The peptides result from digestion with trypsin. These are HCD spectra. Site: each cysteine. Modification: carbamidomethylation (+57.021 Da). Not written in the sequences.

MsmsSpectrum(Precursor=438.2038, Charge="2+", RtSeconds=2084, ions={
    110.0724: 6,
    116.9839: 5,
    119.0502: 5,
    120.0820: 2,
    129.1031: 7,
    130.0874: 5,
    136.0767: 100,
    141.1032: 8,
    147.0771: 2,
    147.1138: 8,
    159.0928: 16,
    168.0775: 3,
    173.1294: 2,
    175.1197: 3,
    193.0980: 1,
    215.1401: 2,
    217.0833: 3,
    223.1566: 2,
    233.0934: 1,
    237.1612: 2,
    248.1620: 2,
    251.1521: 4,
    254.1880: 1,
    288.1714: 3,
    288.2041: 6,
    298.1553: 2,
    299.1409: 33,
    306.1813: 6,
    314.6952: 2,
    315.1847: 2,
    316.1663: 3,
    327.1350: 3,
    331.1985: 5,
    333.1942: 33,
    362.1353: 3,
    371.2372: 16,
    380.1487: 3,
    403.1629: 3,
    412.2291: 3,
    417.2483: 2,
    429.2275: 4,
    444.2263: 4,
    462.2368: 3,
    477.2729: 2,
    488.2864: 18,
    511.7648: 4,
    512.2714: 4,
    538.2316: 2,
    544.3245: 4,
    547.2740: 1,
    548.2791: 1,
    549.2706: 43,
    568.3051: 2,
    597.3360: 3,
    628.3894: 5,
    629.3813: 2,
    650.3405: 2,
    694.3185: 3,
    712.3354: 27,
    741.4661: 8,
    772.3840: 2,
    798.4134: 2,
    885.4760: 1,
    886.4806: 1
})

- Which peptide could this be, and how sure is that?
  1) YYSEWK (99%)

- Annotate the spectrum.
  y(1) = 147.1138 | y(2) = 333.1942 | y(3) = 462.2368 | y(4) = 549.2706 | y(5) = 712.3354 | b(2) = 327.1350 | y(1)-H2O = 129.1031 | y(1)-NH3 = 130.0874 | y(2)-H2O = 315.1847 | y(2)-NH3 = 316.1663 | y(3)-H2O = 444.2263 | y(5)-H2O = 694.3185 | a(2) = 299.1409 | SE internal = 217.0833 | YSE-H2O internal = 362.1353 | YSE internal = 380.1487 | SEW internal = 403.1629 | imm. Y = 136.0767 | imm. W = 159.0928